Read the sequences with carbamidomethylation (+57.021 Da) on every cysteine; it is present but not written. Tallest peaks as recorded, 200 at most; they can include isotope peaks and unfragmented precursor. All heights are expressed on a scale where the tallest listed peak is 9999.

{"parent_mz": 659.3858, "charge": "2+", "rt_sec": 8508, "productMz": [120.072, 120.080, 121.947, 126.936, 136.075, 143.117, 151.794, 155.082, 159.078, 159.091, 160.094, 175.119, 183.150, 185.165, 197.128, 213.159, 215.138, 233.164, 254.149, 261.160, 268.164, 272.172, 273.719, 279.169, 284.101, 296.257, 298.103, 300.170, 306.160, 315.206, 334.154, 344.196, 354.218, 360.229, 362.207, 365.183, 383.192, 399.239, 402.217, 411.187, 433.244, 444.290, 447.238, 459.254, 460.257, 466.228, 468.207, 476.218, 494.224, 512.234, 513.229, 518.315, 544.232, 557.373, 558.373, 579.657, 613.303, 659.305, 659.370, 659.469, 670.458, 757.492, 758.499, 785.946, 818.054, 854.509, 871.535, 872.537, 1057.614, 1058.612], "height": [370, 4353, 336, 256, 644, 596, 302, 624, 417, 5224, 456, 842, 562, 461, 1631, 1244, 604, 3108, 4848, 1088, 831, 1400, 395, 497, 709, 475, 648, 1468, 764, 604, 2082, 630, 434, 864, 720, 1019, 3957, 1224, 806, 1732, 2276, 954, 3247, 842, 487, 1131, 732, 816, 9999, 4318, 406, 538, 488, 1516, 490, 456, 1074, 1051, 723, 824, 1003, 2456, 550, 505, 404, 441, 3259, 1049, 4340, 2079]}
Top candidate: FLWNSLLAVVR
P(correct): 0.99
Close rivals: none
Mods: none; Molecular formula: C64H100N16O14; Calculated mass: 1316.7605 Da; Share of listed intensity explained: 37%; Bond coverage: 7 of 10; Taxon: Homo sapiens
Labelled peaks: 120.080: immonium F; 159.091: immonium W; 160.094: immonium W iso1; 175.119: y1; 233.164: a2; 261.160: b2; 444.290: y4; 447.238: b3; 557.373: y5; 558.373: y5 iso1; 670.458: y6; 757.492: y7; 758.499: y7 iso1; 854.509: y8-NH3; 871.535: y8; 872.537: y8 iso1; 1057.614: y9; 1058.612: y9 iso1

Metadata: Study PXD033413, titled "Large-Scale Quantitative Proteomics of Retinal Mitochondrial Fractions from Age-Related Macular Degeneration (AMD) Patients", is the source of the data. Organism of origin: Homo sapiens. Proteins were subjected to digestion with trypsin. Instrument of acquisition: Orbitrap Fusion Lumos.